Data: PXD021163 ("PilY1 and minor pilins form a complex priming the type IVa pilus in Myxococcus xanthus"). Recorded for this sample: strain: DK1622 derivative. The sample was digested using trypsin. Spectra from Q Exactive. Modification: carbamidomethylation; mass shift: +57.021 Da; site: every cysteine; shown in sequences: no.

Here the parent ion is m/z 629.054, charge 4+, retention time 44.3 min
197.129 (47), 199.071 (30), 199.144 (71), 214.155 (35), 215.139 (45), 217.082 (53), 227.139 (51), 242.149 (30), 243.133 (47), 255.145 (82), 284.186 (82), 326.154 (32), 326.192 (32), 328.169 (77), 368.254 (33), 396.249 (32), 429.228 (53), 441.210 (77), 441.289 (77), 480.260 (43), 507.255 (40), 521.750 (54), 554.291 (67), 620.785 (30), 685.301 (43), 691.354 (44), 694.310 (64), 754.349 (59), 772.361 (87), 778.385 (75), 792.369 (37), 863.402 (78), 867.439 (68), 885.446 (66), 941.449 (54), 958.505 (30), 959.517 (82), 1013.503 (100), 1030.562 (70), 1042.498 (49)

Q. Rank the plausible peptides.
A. FGIDHTTIQIESETYSHLGEVH
Chance of being right: 99%

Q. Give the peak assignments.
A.
- y2, 255.145
- y4, 441.210
- y5, 554.291
- y6, 691.354
- y7, 778.385
- y8, 941.449
- y9, 1042.498
- y9++, 521.750
- y12++, 694.310
- b7, 772.361
- b8, 885.446
- b9, 1013.503
- b9++, 507.255
- y11-H2O++, 620.785
- y12-H2O++, 685.301
- b7-H2O, 754.349
- b8-H2O, 867.439
- internal-TI-H2O, 197.129
- internal-ES-H2O, 199.071
- internal-IQ-CO, 214.155
- internal-TI, 215.139
- internal-ES, 217.082
- internal-IQ, 242.149
- internal-IE, 243.133

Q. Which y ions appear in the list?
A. y2, y4, y5, y6, y7, y8, y9 and y12.

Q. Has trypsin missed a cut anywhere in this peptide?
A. The peptide contains none.

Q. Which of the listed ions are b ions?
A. b7, b8 and b9.